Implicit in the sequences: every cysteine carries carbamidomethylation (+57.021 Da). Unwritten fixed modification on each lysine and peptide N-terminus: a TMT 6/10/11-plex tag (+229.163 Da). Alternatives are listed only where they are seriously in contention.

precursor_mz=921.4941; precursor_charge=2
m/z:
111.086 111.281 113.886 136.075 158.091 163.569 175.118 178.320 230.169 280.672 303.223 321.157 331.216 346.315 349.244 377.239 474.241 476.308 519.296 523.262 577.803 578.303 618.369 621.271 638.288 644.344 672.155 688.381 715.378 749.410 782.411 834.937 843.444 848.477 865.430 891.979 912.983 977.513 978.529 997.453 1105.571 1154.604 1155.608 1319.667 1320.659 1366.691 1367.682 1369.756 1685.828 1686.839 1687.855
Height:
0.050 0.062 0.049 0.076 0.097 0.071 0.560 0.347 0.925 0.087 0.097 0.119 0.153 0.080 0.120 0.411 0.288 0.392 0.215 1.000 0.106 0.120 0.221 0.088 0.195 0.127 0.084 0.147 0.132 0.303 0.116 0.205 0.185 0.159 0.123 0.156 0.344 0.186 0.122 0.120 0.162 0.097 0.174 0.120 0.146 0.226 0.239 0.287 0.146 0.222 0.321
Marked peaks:
175.118 → y1 +R
1154.604 → y8
577.803 → y8 2+
1366.691 → y10 +PD
377.239 → b1 +F
476.308 → b2 +V
688.381 → b4 +PD
158.091 → y1-NH3
349.244 → a1
912.983 → prec-NH3 2+
230.169 → intact tag
578.303 → y8 2+ isotope
First choice: FVPDKEFSGSDR (0.90)
Modified residues: only the fixed ones | Elemental formula: C77[13C]8H130N18[15N]2O25 | Calculated monoisotopic mass: 1840.9725 Da | Precursor mass error: +0.6 ppm | Share of listed intensity explained: 34% | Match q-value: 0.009 | Protein's organism: Homo sapiens | Neutral mass: 1840.974 Da | Residues whose order the peaks leave open: P3-D4, K5-D11

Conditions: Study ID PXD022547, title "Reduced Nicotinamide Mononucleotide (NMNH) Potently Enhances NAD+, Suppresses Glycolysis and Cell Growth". Species of origin: Homo sapiens. The sample: material: cultured cells. The proteins had been digested by trypsin. Acquisition details: instrument Orbitrap Fusion Lumos, fragmentation HCD.